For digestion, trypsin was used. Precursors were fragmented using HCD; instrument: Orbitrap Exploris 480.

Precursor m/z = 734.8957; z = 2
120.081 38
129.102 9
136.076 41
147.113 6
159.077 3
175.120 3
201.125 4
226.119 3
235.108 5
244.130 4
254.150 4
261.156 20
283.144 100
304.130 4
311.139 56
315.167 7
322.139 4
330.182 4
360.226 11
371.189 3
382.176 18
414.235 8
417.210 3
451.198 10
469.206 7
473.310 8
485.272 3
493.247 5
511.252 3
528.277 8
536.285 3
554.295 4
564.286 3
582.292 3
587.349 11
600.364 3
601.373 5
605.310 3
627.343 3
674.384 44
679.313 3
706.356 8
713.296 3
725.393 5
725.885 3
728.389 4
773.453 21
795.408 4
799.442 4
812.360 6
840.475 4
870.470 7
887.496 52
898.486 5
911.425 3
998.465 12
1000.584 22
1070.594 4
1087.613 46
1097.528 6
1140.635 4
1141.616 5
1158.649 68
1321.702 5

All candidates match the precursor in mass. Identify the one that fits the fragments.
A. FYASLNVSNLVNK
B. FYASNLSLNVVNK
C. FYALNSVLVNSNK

A, namely FYASLNVSNLVNK. The b and y ions that match come to 17 for A, 11 for B and 10 for C.

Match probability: 99%
Interpreted peaks: 120.081 -> imm. F, 129.102 -> y_1-H2O, 136.076 -> imm. Y, 147.113 -> y_1, 159.077 -> internal AS, 201.125 -> internal SL, 235.108 -> internal YA, 244.130 -> y_2-NH3, 261.156 -> y_2, 283.144 -> a_2, 304.130 -> internal YAS-H2O, 311.139 -> b_2, 315.167 -> internal SLN, 322.139 -> internal YAS, 360.226 -> y_3, 382.176 -> b_3, 414.235 -> internal SLNV, 451.198 -> b_4-H2O, 469.206 -> b_4, 473.310 -> y_4, 554.295 -> a_5, 564.286 -> b_5-H2O, 582.292 -> b_5, 587.349 -> y_5, 674.384 -> y_6, 679.313 -> b_6-NH3, 725.885 -> prec-H2O^2, 773.453 -> y_7, 795.408 -> b_7, 870.470 -> y_8-NH3, 887.496 -> y_8, 1000.584 -> y_9, 1070.594 -> y_10-NH3, 1087.613 -> y_10, 1140.635 -> y_11-H2O, 1141.616 -> y_11-NH3, 1158.649 -> y_11, 1321.702 -> y_12
Looks chimeric with: LGAEVSVVEYMDR, 2+, precursor 734.37. Ions: 175.120 -> y_1, 713.296 -> y_5, 812.360 -> y_6, 911.425 -> y_7, 998.465 -> y_8, 1097.528 -> y_9